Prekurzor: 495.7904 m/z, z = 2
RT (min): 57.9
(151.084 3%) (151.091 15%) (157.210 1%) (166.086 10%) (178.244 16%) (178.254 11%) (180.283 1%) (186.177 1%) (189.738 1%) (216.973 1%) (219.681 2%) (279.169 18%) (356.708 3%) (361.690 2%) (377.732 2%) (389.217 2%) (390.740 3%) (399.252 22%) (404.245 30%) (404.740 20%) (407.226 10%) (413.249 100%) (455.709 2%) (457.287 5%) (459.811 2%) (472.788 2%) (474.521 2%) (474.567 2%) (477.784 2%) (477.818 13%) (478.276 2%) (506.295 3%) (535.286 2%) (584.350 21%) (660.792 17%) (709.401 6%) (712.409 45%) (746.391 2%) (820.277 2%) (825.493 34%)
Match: ATRGVVQLF
Certainty: 98%
Modified residues: none | Formula: C45H75N13O12 | Cleavages seen: 4 of 8 | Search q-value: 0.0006 | Protein: RRP15-like protein (RRP15, Q9Y3B9) | Location: 166-174 | Taxon: Homo sapiens
Fragment matches:
mz,ion
166.086,y1
279.169,y2
356.708,b7^2+
389.217,y3-18
404.245,b8-18^2+
404.740,b8-17^2+
407.226,y3
413.249,b8^2+
506.295,y4
584.350,b6
712.409,b7
825.493,b8

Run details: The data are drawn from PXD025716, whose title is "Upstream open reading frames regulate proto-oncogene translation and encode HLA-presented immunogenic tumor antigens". This one is from Homo sapiens. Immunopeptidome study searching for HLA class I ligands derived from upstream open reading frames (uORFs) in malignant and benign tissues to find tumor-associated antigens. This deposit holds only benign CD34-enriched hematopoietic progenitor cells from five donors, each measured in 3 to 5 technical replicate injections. Take into account that no protease digestion was applied to these peptides. Ions fragmented via CID.